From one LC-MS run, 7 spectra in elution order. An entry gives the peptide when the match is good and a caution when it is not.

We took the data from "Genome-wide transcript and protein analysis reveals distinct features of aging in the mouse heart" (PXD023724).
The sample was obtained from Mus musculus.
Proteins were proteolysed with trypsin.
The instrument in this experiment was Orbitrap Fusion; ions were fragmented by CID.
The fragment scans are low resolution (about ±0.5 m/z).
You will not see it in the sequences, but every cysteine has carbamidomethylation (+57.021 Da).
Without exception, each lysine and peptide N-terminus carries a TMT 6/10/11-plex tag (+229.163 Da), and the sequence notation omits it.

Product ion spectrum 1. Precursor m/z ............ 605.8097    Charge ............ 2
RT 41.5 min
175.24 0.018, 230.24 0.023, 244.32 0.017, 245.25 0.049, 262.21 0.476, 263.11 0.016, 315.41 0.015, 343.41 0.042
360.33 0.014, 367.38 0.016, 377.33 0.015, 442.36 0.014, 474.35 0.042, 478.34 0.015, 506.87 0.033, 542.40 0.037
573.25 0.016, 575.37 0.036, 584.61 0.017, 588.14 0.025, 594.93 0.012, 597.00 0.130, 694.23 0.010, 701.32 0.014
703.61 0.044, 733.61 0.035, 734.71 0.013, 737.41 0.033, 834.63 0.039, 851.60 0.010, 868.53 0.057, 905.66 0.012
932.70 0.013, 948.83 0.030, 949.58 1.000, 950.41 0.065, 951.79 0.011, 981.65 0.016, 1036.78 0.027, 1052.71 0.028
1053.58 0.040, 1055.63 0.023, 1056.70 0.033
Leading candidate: LMTQMN[+0.9840]SR - 99%
Peaks accounted for:
175.24 0.018 "?", 230.24 0.023 "?", 244.32 0.017 "?", 245.25 0.049 "y2-NH3", 262.21 0.476 "y2", 263.11 0.016 "?", 315.41 0.015 "?", 343.41 0.042 "b1"
360.33 0.014 "?", 367.38 0.016 "?", 377.33 0.015 "?", 442.36 0.014 "?", 474.35 0.042 "b2", 478.34 0.015 "?", 506.87 0.033 "?", 542.40 0.037 "?"
573.25 0.016 "?", 575.37 0.036 "b3", 584.61 0.017 "?", 588.14 0.025 "?", 594.93 0.012 "?", 597.00 0.130 "precursor-H2O^2", 694.23 0.010 "?", 701.32 0.014 "?"
703.61 0.044 "b4", 733.61 0.035 "?", 734.71 0.013 "?", 737.41 0.033 "y6", 834.63 0.039 "b5", 851.60 0.010 "?", 868.53 0.057 "y7", 905.66 0.012 "?"
932.70 0.013 "?", 948.83 0.030 "?", 949.58 1.000 "b6", 950.41 0.065 "b6+i", 951.79 0.011 "?", 981.65 0.016 "?", 1036.78 0.027 "b7", 1052.71 0.028 "?"
1053.58 0.040 "?", 1055.63 0.023 "?", 1056.70 0.033 "?"

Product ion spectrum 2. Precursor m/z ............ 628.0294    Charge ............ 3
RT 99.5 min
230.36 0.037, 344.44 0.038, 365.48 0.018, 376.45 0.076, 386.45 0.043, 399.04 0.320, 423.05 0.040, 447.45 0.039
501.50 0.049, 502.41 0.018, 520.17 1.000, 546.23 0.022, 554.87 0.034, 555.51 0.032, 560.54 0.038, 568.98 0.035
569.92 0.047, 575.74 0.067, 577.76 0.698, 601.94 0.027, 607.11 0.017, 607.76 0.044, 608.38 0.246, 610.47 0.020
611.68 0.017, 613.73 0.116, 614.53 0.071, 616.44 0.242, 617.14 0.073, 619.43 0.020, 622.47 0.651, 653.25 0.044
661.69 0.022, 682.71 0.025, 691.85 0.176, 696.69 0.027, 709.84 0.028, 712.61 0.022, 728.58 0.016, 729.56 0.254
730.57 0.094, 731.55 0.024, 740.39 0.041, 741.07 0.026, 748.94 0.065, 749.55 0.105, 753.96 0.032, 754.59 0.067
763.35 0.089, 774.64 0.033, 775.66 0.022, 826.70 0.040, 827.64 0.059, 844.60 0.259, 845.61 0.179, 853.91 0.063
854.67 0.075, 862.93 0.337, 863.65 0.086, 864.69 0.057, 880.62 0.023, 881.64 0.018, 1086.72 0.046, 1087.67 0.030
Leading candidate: RDIDDLELTLAK, carrying a sodium ion in place of a proton (+21.982 Da) at an undetermined site - 90%
Peaks accounted for:
230.36 0.037 "?", 344.44 0.038 "?", 365.48 0.018 "?", 376.45 0.076 "y1", 386.45 0.043 "b1", 399.04 0.320 "?", 423.05 0.040 "?", 447.45 0.039 "y2"
501.50 0.049 "b2", 502.41 0.018 "b2+i", 520.17 1.000 "y7^2", 546.23 0.022 "?", 554.87 0.034 "b7^2", 555.51 0.032 "?", 560.54 0.038 "y3", 568.98 0.035 "?"
569.92 0.047 "?", 575.74 0.067 "?", 577.76 0.698 "y8^2", 601.94 0.027 "?", 607.11 0.017 "?", 607.76 0.044 "?", 608.38 0.246 "?", 610.47 0.020 "?"
611.68 0.017 "?", 613.73 0.116 "?", 614.53 0.071 "?", 616.44 0.242 "?", 617.14 0.073 "?", 619.43 0.020 "?", 622.47 0.651 "precursor-H2O^3", 653.25 0.044 "?"
661.69 0.022 "y4", 682.71 0.025 "?", 691.85 0.176 "y10^2", 696.69 0.027 "?", 709.84 0.028 "?", 712.61 0.022 "?", 728.58 0.016 "?", 729.56 0.254 "b4"
730.57 0.094 "b4+i", 731.55 0.024 "?", 740.39 0.041 "?", 741.07 0.026 "?", 748.94 0.065 "y11^2", 749.55 0.105 "?", 753.96 0.032 "?", 754.59 0.067 "?"
763.35 0.089 "?", 774.64 0.033 "y5", 775.66 0.022 "?", 826.70 0.040 "?", 827.64 0.059 "?", 844.60 0.259 "b5", 845.61 0.179 "b5+i", 853.91 0.063 "?"
854.67 0.075 "?", 862.93 0.337 "?", 863.65 0.086 "?", 864.69 0.057 "?", 880.62 0.023 "?", 881.64 0.018 "?", 1086.72 0.046 "?", 1087.67 0.030 "?"

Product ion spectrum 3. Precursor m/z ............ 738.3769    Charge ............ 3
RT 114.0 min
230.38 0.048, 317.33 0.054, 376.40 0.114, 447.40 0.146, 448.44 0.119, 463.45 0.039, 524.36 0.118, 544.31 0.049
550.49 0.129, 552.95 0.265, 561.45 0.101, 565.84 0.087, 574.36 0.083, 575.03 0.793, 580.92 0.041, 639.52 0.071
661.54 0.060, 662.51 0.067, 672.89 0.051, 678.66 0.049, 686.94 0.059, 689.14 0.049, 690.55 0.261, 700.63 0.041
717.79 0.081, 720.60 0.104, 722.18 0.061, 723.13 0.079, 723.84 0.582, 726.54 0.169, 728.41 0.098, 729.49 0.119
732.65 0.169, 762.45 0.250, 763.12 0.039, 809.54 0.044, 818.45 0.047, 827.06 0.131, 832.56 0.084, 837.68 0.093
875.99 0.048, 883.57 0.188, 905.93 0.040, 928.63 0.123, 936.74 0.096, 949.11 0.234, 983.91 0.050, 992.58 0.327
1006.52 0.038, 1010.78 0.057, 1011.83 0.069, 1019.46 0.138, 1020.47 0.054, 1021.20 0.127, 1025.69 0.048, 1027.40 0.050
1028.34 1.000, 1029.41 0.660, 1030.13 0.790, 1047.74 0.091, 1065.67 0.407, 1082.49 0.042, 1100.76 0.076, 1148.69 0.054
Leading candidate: no peptide assigned

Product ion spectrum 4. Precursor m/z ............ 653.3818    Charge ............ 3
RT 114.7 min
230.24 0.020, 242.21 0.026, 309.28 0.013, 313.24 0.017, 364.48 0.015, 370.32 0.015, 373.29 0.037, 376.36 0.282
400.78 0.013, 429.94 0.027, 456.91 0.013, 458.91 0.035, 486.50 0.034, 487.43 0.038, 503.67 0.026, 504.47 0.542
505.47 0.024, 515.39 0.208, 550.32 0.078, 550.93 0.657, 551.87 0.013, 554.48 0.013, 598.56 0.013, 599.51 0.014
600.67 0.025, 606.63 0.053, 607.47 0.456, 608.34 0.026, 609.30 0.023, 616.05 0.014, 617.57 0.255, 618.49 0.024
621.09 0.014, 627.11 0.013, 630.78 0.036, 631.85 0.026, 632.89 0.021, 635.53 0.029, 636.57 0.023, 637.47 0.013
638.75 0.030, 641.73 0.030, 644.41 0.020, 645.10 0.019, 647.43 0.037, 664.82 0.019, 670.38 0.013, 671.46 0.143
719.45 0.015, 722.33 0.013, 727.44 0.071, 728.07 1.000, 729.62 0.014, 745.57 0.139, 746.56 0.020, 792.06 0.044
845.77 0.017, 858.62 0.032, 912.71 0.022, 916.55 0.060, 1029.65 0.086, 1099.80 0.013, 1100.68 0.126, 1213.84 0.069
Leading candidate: IEDEQ[+0.9840]ALALQLQK - 90%
Peaks accounted for:
230.24 0.020 "?", 242.21 0.026 "?", 309.28 0.013 "?", 313.24 0.017 "?", 364.48 0.015 "?", 370.32 0.015 "?", 373.29 0.037 "y4^2", 376.36 0.282 "y1"
400.78 0.013 "?", 429.94 0.027 "y5^2", 456.91 0.013 "?", 458.91 0.035 "b6^2", 486.50 0.034 "y2-H2O", 487.43 0.038 "y2-NH3", 503.67 0.026 "?", 504.47 0.542 "y2"
505.47 0.024 "y2+i", 515.39 0.208 "b7^2", 550.32 0.078 "?", 550.93 0.657 "b8^2", 551.87 0.013 "?", 554.48 0.013 "?", 598.56 0.013 "?", 599.51 0.014 "?"
600.67 0.025 "?", 606.63 0.053 "?", 607.47 0.456 "b9^2", 608.34 0.026 "?", 609.30 0.023 "?", 616.05 0.014 "?", 617.57 0.255 "y3", 618.49 0.024 "y3+i"
621.09 0.014 "?", 627.11 0.013 "?", 630.78 0.036 "?", 631.85 0.026 "?", 632.89 0.021 "?", 635.53 0.029 "?", 636.57 0.023 "?", 637.47 0.013 "?"
638.75 0.030 "?", 641.73 0.030 "?", 644.41 0.020 "?", 645.10 0.019 "?", 647.43 0.037 "?", 664.82 0.019 "?", 670.38 0.013 "?", 671.46 0.143 "b10^2"
719.45 0.015 "?", 722.33 0.013 "?", 727.44 0.071 "?", 728.07 1.000 "b11^2", 729.62 0.014 "?", 745.57 0.139 "y4", 746.56 0.020 "y4+i", 792.06 0.044 "b12^2"
845.77 0.017 "?", 858.62 0.032 "y5", 912.71 0.022 "y6-NH3", 916.55 0.060 "b6", 1029.65 0.086 "b7", 1099.80 0.013 "?", 1100.68 0.126 "b8", 1213.84 0.069 "b9"

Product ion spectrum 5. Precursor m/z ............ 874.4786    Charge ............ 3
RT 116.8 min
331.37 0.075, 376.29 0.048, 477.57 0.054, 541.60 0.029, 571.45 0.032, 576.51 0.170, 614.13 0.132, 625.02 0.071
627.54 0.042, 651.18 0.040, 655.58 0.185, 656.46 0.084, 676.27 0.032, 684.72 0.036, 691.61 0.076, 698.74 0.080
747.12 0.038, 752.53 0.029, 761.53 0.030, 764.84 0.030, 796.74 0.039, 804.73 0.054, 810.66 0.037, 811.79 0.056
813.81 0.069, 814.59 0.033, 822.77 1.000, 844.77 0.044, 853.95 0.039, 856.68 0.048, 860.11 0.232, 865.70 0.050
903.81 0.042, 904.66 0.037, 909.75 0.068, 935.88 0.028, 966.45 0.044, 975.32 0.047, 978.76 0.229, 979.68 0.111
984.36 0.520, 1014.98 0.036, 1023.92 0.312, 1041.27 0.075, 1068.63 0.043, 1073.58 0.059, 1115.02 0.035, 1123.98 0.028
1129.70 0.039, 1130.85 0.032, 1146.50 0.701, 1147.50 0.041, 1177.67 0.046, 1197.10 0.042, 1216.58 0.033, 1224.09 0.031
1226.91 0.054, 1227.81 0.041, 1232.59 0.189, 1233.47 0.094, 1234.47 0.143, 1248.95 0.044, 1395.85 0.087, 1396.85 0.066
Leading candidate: TPLNPPEPPSNPPEVLDVTK plus a sodium ion in place of a proton (+21.982 Da), site not determined - 90%
Peaks accounted for:
331.37 0.075 "b1", 376.29 0.048 "?", 477.57 0.054 "y2", 541.60 0.029 "b3", 571.45 0.032 "?", 576.51 0.170 "y3", 614.13 0.132 "y9^2", 625.02 0.071 "?"
627.54 0.042 "a4", 651.18 0.040 "?", 655.58 0.185 "b4", 656.46 0.084 "b4+i", 676.27 0.032 "?", 684.72 0.036 "?", 691.61 0.076 "y4", 698.74 0.080 "b11^2"
747.12 0.038 "b12^2", 752.53 0.029 "b5", 761.53 0.030 "?", 764.84 0.030 "?", 796.74 0.039 "?", 804.73 0.054 "y5", 810.66 0.037 "?", 811.79 0.056 "y13^2"
813.81 0.069 "?", 814.59 0.033 "?", 822.77 1.000 "?", 844.77 0.044 "?", 853.95 0.039 "?", 856.68 0.048 "?", 860.11 0.232 "b14^2", 865.70 0.050 "?"
903.81 0.042 "y6", 904.66 0.037 "?", 909.75 0.068 "b15^2", 935.88 0.028 "?", 966.45 0.044 "?", 975.32 0.047 "?", 978.76 0.229 "?", 979.68 0.111 "?"
984.36 0.520 "y16^2", 1014.98 0.036 "?", 1023.92 0.312 "b17^2", 1041.27 0.075 "y17^2", 1068.63 0.043 "?", 1073.58 0.059 "?", 1115.02 0.035 "?", 1123.98 0.028 "?"
1129.70 0.039 "y8", 1130.85 0.032 "y8+i", 1146.50 0.701 "y19^2", 1147.50 0.041 "?", 1177.67 0.046 "?", 1197.10 0.042 "?", 1216.58 0.033 "?", 1224.09 0.031 "?"
1226.91 0.054 "y9", 1227.81 0.041 "y9+i", 1232.59 0.189 "?", 1233.47 0.094 "?", 1234.47 0.143 "?", 1248.95 0.044 "?", 1395.85 0.087 "b11", 1396.85 0.066 "b11+i"

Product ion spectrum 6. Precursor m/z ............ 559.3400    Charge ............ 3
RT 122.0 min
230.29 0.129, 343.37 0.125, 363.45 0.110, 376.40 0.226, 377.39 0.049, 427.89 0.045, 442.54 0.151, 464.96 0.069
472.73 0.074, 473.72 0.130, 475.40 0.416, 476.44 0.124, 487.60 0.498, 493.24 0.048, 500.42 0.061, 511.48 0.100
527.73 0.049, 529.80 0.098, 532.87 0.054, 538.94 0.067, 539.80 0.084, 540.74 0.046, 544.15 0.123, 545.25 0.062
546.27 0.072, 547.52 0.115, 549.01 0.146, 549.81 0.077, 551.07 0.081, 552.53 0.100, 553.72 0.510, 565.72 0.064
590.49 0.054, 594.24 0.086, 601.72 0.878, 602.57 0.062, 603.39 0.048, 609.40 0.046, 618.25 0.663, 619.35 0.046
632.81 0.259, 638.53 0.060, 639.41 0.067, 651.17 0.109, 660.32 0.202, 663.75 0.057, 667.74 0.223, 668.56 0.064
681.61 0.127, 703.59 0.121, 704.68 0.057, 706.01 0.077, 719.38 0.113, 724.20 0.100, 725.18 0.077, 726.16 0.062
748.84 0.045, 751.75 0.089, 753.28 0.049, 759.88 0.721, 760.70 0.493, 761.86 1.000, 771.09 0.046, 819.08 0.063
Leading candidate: LVPPSVELDVK, carrying a sodium ion in place of a proton (+21.982 Da) at an undetermined site - 90%
Peaks accounted for:
230.29 0.129 "?", 343.37 0.125 "b1", 363.45 0.110 "?", 376.40 0.226 "y1", 377.39 0.049 "y1+i", 427.89 0.045 "y5^2", 442.54 0.151 "b2", 464.96 0.069 "?"
472.73 0.074 "?", 473.72 0.130 "?", 475.40 0.416 "y2", 476.44 0.124 "y2+i", 487.60 0.498 "b7^2", 493.24 0.048 "?", 500.42 0.061 "?", 511.48 0.100 "a3"
527.73 0.049 "?", 529.80 0.098 "?", 532.87 0.054 "?", 538.94 0.067 "?", 539.80 0.084 "?", 540.74 0.046 "?", 544.15 0.123 "b8^2", 545.25 0.062 "?"
546.27 0.072 "?", 547.52 0.115 "?", 549.01 0.146 "?", 549.81 0.077 "?", 551.07 0.081 "?", 552.53 0.100 "?", 553.72 0.510 "precursor-H2O^3", 565.72 0.064 "?"
590.49 0.054 "y3", 594.24 0.086 "?", 601.72 0.878 "b9^2", 602.57 0.062 "?", 603.39 0.048 "?", 609.40 0.046 "?", 618.25 0.663 "y9^2", 619.35 0.046 "?"
632.81 0.259 "?", 638.53 0.060 "?", 639.41 0.067 "?", 651.17 0.109 "b10^2", 660.32 0.202 "?", 663.75 0.057 "?", 667.74 0.223 "y10^2", 668.56 0.064 "?"
681.61 0.127 "?", 703.59 0.121 "y4", 704.68 0.057 "y4+i", 706.01 0.077 "?", 719.38 0.113 "?", 724.20 0.100 "?", 725.18 0.077 "?", 726.16 0.062 "?"
748.84 0.045 "?", 751.75 0.089 "?", 753.28 0.049 "?", 759.88 0.721 "?", 760.70 0.493 "?", 761.86 1.000 "?", 771.09 0.046 "?", 819.08 0.063 "?"

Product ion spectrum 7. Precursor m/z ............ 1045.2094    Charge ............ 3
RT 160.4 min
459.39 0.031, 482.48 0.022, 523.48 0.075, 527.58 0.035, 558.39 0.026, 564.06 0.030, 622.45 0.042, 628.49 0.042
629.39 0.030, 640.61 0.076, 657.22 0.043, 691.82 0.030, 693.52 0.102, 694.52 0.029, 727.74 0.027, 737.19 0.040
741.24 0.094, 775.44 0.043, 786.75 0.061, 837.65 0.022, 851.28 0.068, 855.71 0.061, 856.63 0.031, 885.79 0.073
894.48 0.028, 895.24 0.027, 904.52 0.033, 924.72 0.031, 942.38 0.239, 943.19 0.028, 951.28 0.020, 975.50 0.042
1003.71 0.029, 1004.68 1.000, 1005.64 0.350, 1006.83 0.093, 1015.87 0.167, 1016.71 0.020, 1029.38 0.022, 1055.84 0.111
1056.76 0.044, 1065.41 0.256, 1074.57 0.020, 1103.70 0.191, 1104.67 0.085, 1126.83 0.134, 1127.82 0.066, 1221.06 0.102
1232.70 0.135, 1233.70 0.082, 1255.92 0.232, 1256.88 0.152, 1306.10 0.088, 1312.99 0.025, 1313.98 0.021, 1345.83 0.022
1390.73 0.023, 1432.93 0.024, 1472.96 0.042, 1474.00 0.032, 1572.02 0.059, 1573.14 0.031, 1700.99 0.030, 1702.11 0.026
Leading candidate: ALLLSQSLAEGCVESLEVPDVAVSNM[+15.9949]R at M+1 - 99%
Peaks accounted for:
459.39 0.031 "?", 482.48 0.022 "?", 523.48 0.075 "y4", 527.58 0.035 "b3", 558.39 0.026 "?", 564.06 0.030 "?", 622.45 0.042 "y5", 628.49 0.042 "?"
629.39 0.030 "?", 640.61 0.076 "b4", 657.22 0.043 "?", 691.82 0.030 "?", 693.52 0.102 "y6", 694.52 0.029 "y6+i", 727.74 0.027 "b5", 737.19 0.040 "?"
741.24 0.094 "?", 775.44 0.043 "?", 786.75 0.061 "b13^2", 837.65 0.022 "b6-H2O", 851.28 0.068 "b14^2", 855.71 0.061 "b6", 856.63 0.031 "b6+i", 885.79 0.073 "?"
894.48 0.028 "?", 895.24 0.027 "?", 904.52 0.033 "?", 924.72 0.031 "b7-H2O", 942.38 0.239 "b16-H2O^2", 943.19 0.028 "?", 951.28 0.020 "b16^2", 975.50 0.042 "?"
1003.71 0.029 "?", 1004.68 1.000 "y9", 1005.64 0.350 "y9+i", 1006.83 0.093 "?", 1015.87 0.167 "b17^2", 1016.71 0.020 "?", 1029.38 0.022 "?", 1055.84 0.111 "b8"
1056.76 0.044 "b8+i", 1065.41 0.256 "b18^2", 1074.57 0.020 "?", 1103.70 0.191 "y10", 1104.67 0.085 "y10+i", 1126.83 0.134 "b9", 1127.82 0.066 "b9+i", 1221.06 0.102 "b21^2"
1232.70 0.135 "y11", 1233.70 0.082 "y11+i", 1255.92 0.232 "b10", 1256.88 0.152 "b10+i", 1306.10 0.088 "b23^2", 1312.99 0.025 "b11", 1313.98 0.021 "b11+i", 1345.83 0.022 "y12"
1390.73 0.023 "?", 1432.93 0.024 "y13", 1472.96 0.042 "b12", 1474.00 0.032 "b12+i", 1572.02 0.059 "b13", 1573.14 0.031 "b13+i", 1700.99 0.030 "b14", 1702.11 0.026 "b14+i"